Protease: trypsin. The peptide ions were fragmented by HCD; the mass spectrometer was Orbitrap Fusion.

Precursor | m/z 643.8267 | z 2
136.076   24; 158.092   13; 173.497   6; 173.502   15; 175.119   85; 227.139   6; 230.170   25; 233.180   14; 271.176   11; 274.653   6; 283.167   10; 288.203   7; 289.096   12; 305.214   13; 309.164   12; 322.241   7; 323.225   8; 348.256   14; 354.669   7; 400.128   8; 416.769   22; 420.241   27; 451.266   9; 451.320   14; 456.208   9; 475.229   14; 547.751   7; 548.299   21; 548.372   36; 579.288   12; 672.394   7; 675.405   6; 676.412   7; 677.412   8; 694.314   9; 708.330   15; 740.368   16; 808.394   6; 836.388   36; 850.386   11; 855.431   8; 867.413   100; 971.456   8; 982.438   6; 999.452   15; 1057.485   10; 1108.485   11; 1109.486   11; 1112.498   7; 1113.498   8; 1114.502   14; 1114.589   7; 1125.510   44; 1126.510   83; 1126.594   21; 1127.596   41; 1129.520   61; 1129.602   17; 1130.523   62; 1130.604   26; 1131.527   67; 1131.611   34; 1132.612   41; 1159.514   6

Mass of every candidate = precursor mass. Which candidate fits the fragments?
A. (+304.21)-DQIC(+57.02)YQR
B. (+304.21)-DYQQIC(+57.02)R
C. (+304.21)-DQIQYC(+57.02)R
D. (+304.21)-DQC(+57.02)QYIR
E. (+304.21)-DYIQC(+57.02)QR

Choice D ((+304.21)-DQC(+57.02)QYIR). For the b and y ions, the match counts are 4 for A, 3 for B, 4 for C, 9 for D and 3 for E.

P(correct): 99%
Ion assignments:
immonium Y: 136.076
y1-NH3: 158.092
y1: 175.119
y2-NH3: 271.176
y2: 288.203
cleaved tag: 305.214
b1: 420.241
y3: 451.266
b2: 548.299
b3: 708.330
a4: 808.394
b4: 836.388
y6-NH3: 850.386
y6: 867.413
a5: 971.456
b5: 999.452